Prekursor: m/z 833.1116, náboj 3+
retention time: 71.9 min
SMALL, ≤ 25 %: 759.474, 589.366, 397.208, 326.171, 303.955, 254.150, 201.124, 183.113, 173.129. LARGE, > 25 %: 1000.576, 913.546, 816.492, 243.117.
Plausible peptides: {"VTASDPLDALGSEGALSPGGLTSLLR": "60%"}
Precursor neutral mass: 2496.313 Da
Labelled peaks: 173.129 a2, 183.113 b2-H2O, 201.124 b2, 254.150 b3-H2O, 326.171 internal DPL, 397.208 internal PLDA, 589.366 y5, 759.474 y7, 816.492 y8, 913.546 y9, 1000.576 y10

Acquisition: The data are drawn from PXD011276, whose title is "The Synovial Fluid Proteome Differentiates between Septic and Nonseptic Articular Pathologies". The analysed material came from Equus caballus. Experimental condition: material: synovial fluid; health: healthy; collection: post mortem, abattoir; extract: ProteoMiner low-abundance protein enrichment, on-bead tryptic digest. Peptides were produced with trypsin as the protease. MS used: Q Exactive.